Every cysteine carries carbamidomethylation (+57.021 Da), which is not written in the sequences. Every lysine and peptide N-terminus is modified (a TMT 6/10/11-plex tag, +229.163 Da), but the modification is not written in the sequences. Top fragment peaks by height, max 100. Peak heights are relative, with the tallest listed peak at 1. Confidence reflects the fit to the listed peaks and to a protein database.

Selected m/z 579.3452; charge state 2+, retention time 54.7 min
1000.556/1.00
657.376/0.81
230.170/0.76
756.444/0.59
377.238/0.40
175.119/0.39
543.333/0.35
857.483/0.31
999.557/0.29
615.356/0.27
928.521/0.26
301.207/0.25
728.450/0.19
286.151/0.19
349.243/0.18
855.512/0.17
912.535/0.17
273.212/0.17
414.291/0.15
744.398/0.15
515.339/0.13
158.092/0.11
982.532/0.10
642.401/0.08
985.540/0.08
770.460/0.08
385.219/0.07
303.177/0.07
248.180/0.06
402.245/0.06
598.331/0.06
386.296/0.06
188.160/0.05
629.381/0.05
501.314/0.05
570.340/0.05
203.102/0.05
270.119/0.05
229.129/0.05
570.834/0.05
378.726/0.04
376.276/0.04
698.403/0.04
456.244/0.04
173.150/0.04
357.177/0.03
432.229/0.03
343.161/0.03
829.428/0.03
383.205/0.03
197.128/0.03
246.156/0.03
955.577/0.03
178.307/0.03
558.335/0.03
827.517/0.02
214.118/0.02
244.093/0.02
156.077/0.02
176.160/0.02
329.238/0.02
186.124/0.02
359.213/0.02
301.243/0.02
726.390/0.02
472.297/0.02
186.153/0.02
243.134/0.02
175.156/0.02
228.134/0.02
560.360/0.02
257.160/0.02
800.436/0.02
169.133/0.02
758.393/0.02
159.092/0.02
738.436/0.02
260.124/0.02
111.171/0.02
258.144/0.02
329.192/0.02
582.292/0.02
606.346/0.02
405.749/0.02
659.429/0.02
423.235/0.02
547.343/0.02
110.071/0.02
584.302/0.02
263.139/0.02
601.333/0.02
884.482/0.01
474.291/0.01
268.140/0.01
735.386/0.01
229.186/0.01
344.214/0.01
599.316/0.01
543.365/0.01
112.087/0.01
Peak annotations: 175.119 y1 +R, 246.156 y2 +A, 303.177 y3 +G, 402.245 y4 +V, 501.314 y5 +V, 615.356 y6 +N, 744.398 y7 +E, 857.483 y8 +L, 301.207 b1 +A, 414.291 b2 +L, 543.333 b3 +E, 657.376 b4 +N, 756.444 b5 +V, 855.512 b6 +V, 912.535 b7 +G, 158.092 y1-17, 229.129 y2-17, 286.151 y3-17, 385.219 y4-17, 598.331 y6-17, 726.390 y7-18, 738.436 b5-18, 273.212 a1, 386.296 a2, 515.339 a3, 629.381 a4, 728.450 a5, 827.517 a6, 570.340 parent-18^2, 570.834 parent-17^2, 186.124 internal NV-28, 214.118 internal NV, 228.134 internal VGA, 243.134 internal LE, 244.093 internal EN, 343.161 internal ENV, 357.177 internal LEN, 456.244 internal LENV, 112.087 imm R-17, 230.170 intact tag
ID: ALENVVGAR
Confidence: near certain
Elemental formula: C47[13C]4H89N14[15N]O15
Calculated monoisotopic mass: 1156.6767 Da
Intensity explained: 62%
Protein's organism: Mus musculus
Observed mass: 1156.676 Da

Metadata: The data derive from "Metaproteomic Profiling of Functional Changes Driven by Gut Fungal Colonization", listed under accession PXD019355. Taxon: Mus musculus. Sample conditions: material: jejunal tissue. The enzyme used for digestion was trypsin. Run on Orbitrap Fusion Lumos, fragmented with HCD.